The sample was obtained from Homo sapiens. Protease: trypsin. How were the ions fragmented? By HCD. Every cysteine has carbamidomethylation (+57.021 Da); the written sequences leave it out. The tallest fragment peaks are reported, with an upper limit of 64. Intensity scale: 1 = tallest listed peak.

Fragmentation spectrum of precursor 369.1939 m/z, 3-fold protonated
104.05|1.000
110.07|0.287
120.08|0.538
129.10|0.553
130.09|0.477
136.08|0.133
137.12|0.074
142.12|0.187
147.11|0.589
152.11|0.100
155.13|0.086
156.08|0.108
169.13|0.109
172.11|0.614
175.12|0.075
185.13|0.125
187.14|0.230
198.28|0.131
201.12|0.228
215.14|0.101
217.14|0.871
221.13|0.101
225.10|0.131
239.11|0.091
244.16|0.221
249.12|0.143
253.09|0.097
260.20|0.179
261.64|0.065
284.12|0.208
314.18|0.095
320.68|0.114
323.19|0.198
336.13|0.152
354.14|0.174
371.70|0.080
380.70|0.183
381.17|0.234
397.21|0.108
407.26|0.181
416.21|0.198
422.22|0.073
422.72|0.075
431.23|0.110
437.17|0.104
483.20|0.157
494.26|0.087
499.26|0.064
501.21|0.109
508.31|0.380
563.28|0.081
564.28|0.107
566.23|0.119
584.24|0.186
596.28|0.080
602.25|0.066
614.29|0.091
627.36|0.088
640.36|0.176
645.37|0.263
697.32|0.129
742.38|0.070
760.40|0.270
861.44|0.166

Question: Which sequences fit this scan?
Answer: MLTN(deam)HTFIK
Match confidence: 0.99

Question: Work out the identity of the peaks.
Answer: [(104.05, "imm M"), (110.07, "imm H"), (120.08, "imm F"), (129.10, "y1-H2O"), (130.09, "y1-NH3"), (147.11, "y1"), (187.14, "int(LT-CO)"), (215.14, "int(LT)"), (217.14, "a2"), (221.13, "int(TF-CO)"), (225.10, "int(N(deam)H-CO)"), (239.11, "int(HT)"), (249.12, "int(TF)"), (253.09, "int(N(deam)H)"), (260.20, "y2"), (314.18, "y5-H2O++"), (323.19, "y5++"), (336.13, "int(TN(deam)H-H2O)"), (354.14, "int(TN(deam)H)"), (371.70, "y6-H2O++"), (380.70, "y6++"), (407.26, "y3"), (422.22, "y7-H2O++"), (422.72, "y7-H2O++ isotope"), (431.23, "y7++"), (499.26, "int(HTFI)"), (501.21, "int(N(deam)HTF)"), (508.31, "y4"), (627.36, "y5-H2O"), (645.37, "y5"), (742.38, "y6-H2O"), (760.40, "y6"), (861.44, "y7")]

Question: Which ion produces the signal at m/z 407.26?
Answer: The peak at m/z 407.26 is assigned to y3, which represents the last 3 residues (FIK), charge 1+.

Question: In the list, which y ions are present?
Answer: y1, y2, y3, y4, y5, y6 and y7.